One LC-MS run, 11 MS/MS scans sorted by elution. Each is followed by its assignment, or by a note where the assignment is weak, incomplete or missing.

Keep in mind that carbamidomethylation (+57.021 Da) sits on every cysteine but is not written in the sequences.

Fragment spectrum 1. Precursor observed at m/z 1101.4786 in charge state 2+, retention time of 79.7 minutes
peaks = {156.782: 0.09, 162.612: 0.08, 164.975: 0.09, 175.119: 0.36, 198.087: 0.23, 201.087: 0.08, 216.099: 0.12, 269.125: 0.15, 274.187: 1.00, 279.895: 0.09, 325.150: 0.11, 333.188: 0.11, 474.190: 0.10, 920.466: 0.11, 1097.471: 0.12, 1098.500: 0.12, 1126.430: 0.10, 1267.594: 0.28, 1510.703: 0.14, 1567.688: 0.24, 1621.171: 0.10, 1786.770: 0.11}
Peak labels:
274.187	y2
175.119	y1
1267.594	y12
1567.688	y16
198.087	b3-H2O
269.125	b4-H2O
1510.703	y15
216.099	b3
1097.471	y10
201.087	internal-AE
Best match: GGTAESMGGGEGLGTSYGNEDVR isolated at M+1 (good)

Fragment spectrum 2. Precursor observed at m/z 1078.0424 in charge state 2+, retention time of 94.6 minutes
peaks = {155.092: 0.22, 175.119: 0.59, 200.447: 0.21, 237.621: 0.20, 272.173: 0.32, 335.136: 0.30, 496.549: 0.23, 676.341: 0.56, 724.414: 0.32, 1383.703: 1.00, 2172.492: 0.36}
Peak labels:
1383.703	y13
175.119	y1
272.173	y2
724.414	y6
335.136	internal-NYG
Best match: VNYGIHSPGPGTYSPQLNPR isolated at M+1 (tentative); VN(deam)YGIHSPGPGTYSPQLNPR (speculative)
Either deamidation, or the instrument picked a heavier isotope.

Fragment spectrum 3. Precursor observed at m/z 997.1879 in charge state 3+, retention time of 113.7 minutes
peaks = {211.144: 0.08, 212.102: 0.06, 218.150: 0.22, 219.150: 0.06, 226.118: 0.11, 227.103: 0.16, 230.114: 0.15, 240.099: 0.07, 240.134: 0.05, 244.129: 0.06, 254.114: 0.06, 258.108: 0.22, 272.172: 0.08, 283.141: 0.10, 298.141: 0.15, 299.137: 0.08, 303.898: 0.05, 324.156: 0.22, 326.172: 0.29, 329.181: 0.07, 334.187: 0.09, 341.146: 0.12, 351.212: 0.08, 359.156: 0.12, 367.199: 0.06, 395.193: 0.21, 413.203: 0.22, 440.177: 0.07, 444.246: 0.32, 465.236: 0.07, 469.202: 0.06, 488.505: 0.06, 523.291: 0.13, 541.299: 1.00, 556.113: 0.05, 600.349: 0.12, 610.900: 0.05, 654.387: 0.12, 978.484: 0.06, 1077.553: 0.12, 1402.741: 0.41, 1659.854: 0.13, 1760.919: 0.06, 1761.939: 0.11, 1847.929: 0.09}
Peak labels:
541.299	y5
444.246	y4
326.172	internal-PLD
258.108	b3
324.156	internal-PPE
218.150	y2
395.193	internal-PPEA
227.103	internal-EP
298.141	internal-PEA
230.114	a3
523.291	y5-H2O
654.387	y6
359.156	b4
341.146	b4-H2O
226.118	internal-AAT-H2O
211.144	internal-PL
351.212	internal-PPR
240.099	b3-H2O
329.181	y3-H2O
469.202	b5-H2O
244.129	internal-AAT
Best match: DAATQSTGTVPPRPAVTQTEPLDLPPEAK isolated at M+2 (tentative)

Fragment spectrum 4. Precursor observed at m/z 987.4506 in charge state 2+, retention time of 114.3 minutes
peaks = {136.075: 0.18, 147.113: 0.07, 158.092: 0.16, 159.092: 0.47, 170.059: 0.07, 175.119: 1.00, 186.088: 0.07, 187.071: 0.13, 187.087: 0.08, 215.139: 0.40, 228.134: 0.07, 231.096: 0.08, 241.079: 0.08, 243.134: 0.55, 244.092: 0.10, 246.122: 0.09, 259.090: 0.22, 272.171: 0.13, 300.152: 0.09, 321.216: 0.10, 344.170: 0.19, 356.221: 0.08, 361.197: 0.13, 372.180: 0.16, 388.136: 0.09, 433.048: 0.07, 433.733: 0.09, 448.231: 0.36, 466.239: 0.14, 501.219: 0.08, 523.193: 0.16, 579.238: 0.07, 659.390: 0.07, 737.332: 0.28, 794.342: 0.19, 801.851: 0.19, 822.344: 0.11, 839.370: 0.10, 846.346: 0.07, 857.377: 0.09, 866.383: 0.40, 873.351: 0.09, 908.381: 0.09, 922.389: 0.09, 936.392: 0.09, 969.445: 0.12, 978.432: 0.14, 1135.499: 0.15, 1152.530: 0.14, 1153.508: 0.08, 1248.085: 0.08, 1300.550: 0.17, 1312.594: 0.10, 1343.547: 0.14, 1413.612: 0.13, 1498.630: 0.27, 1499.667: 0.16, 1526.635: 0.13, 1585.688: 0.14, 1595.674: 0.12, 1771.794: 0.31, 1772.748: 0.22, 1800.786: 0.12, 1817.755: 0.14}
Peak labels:
175.119	y1
243.134	b2
159.092	immonium W
866.383	y15^2
215.139	a2
448.231	y3
259.090	internal-EE
801.851	y14^2
344.170	y2-NH3
136.075	immonium Y
372.180	b3
523.193	b4
158.092	y1-NH3
1135.499	y10-NH3
978.432	p-H2O^2
1152.530	y10
1585.688	y14-NH3
1526.635	b14
187.071	internal-GE
361.197	y2
1595.674	b15-H2O
822.344	b7
244.092	internal-EN
922.389	y16-NH3^2
936.392	b8
857.377	y15-H2O^2
300.152	internal-LGE
231.096	internal-EE-CO
241.079	internal-EE-H2O
186.088	internal-NA
Best match: IEEELGENAVYAGESWR and a sodium ion in place of a proton (+21.982 Da), position not fixed by the fragments (good)

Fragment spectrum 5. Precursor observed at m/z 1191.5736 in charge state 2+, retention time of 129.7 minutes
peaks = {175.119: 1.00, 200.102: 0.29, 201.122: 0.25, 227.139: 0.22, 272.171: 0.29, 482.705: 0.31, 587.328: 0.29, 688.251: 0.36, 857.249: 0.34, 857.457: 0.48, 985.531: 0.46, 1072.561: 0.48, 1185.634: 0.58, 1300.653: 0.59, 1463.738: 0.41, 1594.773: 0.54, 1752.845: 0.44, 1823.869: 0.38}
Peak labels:
175.119	y1
1300.653	y15
1185.634	y14
1594.773	y17
857.457	y10
1072.561	y13
985.531	y12
1752.845	y19
1463.738	y16
1823.869	y20
587.328	y6
200.102	internal-AQ
201.122	b2
Best match: SLGGDGAAASMYDLSGAGAAAAAAAQR isolated at M+1 (good)

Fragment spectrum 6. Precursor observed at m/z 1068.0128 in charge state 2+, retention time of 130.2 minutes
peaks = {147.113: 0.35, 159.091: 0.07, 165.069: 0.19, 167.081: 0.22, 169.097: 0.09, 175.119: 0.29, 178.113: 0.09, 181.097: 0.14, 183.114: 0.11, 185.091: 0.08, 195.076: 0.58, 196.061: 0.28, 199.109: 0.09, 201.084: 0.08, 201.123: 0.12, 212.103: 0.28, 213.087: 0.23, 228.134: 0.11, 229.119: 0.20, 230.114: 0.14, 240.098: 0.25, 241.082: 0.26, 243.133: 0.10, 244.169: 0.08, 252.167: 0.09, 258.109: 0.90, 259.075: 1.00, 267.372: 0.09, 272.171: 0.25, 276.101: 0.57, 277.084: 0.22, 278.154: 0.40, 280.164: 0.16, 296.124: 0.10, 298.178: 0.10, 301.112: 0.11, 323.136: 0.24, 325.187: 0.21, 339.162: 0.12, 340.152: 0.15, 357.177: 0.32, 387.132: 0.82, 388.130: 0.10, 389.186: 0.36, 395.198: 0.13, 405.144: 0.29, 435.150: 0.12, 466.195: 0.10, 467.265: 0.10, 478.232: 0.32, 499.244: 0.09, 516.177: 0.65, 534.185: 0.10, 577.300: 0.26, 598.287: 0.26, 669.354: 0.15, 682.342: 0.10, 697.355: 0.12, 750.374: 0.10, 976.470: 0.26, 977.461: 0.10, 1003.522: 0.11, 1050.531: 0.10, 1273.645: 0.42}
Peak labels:
259.075	b2-H2O
387.132	b3-H2O
516.177	b4-H2O
1273.645	y12
278.154	y2
389.186	y3-H2O
147.113	y1
478.232	y4
357.177	internal-QEV
405.144	b3
577.300	y5
976.470	y9
213.087	b2-CH4SO
277.084	b2
280.164	internal-PTV-H2O
301.112	internal-GQD
534.185	b4
298.178	internal-PTV
682.342	b6-CH4SO
Best match: EM(ox)QEVLDPTVGQDVVAEMK isolated at M+1 (firm)

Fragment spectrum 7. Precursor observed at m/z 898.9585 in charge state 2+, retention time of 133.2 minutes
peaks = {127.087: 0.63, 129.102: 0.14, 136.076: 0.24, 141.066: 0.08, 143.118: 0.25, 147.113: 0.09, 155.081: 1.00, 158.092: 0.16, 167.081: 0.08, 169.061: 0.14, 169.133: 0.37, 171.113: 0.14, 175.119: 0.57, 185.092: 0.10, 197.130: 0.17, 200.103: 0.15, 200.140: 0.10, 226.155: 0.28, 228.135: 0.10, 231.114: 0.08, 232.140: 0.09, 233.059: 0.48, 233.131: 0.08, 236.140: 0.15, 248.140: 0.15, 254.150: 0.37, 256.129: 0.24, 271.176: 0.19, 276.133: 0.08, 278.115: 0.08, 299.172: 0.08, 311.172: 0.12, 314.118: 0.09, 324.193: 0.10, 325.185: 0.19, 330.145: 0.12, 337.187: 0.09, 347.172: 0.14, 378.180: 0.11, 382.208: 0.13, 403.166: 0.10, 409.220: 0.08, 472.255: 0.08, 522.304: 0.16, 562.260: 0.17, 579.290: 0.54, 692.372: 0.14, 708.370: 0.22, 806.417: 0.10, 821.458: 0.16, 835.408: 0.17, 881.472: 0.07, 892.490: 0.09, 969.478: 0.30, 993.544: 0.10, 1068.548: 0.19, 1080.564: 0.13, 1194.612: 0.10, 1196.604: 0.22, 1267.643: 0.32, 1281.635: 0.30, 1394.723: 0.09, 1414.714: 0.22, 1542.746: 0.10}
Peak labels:
155.081	b2
127.087	a2
175.119	y1
579.290	y5
254.150	b3
169.133	internal-PV-CO
1267.643	y11
969.478	y8
226.155	a3
136.076	immonium Y
1414.714	y12
1196.604	y10
1068.548	y9
325.185	internal-PVQ
562.260	y5-NH3
197.130	internal-PV
158.092	y1-NH3
200.103	internal-AQ
248.140	internal-QF-CO
236.140	b3-H2O
347.172	internal-QFA
692.372	y6
382.208	b4
378.180	y3-NH3
806.417	y7
200.140	internal-VQ-CO
228.135	internal-VQ
185.092	internal-PS
232.140	y2
167.081	internal-PS-H2O
278.115	internal-YN
299.172	internal-AQV
472.255	internal-PVQF
276.133	internal-QF
Best match: GPVQFAQVYNLPSYGR isolated at M+1 (firm)

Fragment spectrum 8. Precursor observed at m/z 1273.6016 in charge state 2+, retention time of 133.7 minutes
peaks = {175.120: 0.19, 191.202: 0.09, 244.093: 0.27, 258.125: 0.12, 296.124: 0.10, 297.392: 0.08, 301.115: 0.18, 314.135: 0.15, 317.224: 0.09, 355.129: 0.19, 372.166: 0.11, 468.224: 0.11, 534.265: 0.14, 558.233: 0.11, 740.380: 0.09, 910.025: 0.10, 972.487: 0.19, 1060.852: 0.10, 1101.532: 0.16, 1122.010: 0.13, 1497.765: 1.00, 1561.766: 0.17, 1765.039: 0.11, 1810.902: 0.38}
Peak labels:
1497.765	y15-CH4SO
1810.902	y18-CH4SO
175.120	y1
972.487	y10-CH4SO
1561.766	y15
1101.532	y11-CH4SO
534.265	y5
258.125	b2
558.233	b5
372.166	b3
Best match: WANEGLPTDPLSVENGAIM(ox)SNASR isolated at M+1 (fair)

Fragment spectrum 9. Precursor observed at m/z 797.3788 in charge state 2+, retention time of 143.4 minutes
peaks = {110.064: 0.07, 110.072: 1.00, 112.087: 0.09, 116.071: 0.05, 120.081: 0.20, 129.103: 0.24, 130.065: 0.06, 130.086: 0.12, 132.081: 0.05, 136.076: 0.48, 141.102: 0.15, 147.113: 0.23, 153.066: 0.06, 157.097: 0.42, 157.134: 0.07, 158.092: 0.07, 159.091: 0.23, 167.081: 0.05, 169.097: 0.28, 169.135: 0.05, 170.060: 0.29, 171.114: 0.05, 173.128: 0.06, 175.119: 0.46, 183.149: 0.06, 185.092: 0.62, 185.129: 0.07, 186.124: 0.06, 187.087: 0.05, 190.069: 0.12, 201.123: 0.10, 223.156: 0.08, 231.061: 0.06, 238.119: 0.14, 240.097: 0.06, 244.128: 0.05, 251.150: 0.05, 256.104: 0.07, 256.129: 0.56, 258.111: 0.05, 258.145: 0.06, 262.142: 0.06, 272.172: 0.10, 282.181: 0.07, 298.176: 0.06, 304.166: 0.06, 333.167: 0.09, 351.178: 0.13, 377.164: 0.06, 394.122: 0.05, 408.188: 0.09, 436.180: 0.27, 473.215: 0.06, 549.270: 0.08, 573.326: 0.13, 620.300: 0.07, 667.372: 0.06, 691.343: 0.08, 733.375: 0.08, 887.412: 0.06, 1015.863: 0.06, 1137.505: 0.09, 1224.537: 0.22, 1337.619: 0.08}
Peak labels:
185.092	b2
256.129	b3
136.076	immonium Y
175.119	y1
157.097	a2
169.097	internal-PA
159.091	immonium W
1224.537	y9
120.081	immonium F
141.102	internal-PA-CO
238.119	b3-H2O
201.123	internal-LS
1137.505	y8
112.087	immonium R-NH3
1337.619	y10
157.134	internal-AL-CO
185.129	internal-AL
158.092	y1-NH3
282.181	internal-PAL
304.166	y2
473.215	y3-NH3
887.412	y6
173.128	internal-LS-CO
167.081	b2-H2O
Best match: SPALSSYYSFWER isolated at M+1 (firm)

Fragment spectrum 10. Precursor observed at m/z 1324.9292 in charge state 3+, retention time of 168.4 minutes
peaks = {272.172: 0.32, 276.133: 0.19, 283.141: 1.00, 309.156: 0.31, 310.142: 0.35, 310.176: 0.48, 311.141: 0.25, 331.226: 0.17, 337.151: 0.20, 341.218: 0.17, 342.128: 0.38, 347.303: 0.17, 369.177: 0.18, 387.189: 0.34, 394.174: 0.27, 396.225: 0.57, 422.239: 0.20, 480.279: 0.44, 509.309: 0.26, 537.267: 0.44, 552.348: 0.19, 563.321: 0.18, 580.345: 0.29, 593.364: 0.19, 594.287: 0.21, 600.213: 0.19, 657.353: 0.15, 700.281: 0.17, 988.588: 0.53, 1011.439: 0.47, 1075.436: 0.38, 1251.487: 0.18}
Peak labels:
283.141	internal-PGQ
396.225	internal-PGQL
988.588	y9
310.176	y2
480.279	y4
342.128	internal-DPE
310.142	internal-PPN(deam)
387.189	b3
580.345	internal-PGQLLA
509.309	internal-PGQLL
594.287	b5-H2O
600.213	internal-PEDEE
593.364	y5
369.177	b3-H2O
Best match: EKEPQPPN(deam)LDFEM(ox)DPEDEEMYFQEPGQLLAVYK (speculative); EKEPQPPNLDFEMDPEDEEM(ox)YFQEPGQLLAVYK isolated at M+1 (speculative); EKEPQPPNLDFEM(ox)DPEDEEMYFQEPGQLLAVYK isolated at M+1 (speculative); EKEPQPPNLDFEM(ox)DPEDEEMYFQ(deam)EPGQLLAVYK (speculative)

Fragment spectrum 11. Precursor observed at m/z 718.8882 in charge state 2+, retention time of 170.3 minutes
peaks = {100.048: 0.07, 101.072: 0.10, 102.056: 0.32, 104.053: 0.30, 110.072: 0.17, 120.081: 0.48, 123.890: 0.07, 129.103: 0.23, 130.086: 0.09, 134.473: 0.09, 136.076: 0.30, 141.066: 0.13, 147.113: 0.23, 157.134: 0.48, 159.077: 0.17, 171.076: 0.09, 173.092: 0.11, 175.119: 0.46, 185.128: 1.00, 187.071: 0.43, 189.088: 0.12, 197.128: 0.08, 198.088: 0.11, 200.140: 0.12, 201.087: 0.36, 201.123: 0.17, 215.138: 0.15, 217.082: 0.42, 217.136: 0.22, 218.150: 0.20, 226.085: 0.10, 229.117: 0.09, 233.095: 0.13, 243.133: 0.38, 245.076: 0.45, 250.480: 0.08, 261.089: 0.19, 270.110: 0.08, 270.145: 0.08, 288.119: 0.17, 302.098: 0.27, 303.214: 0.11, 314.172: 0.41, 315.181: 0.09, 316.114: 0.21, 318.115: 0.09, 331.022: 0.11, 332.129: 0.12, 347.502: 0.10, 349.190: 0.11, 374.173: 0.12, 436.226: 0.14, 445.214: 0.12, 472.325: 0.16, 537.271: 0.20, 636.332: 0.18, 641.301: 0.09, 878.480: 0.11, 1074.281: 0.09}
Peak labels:
185.128	b2
157.134	a2
314.172	b3
102.056	immonium E
104.053	immonium M
129.103	y1-H2O
147.113	y1
537.271	y5
218.150	y2
636.332	y6
201.123	y2-NH3
436.226	y4
332.129	internal-AEM
445.214	b4
374.173	internal-EMI
200.140	y2-H2O
349.190	y3
878.480	y8
130.086	y1-NH3
Best match: LAEMIELVTSMAK isolated at M+1 (firm)

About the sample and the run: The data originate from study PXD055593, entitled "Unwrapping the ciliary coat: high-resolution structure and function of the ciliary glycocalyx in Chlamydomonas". Source species: Chlamydomonas reinhardtii. Sample conditions: strain: M32; genotype: wild type; material: isolated cilia. Enzyme used for proteolysis: trypsin. Spectra from Q Exactive HF, fragmentation method HCD.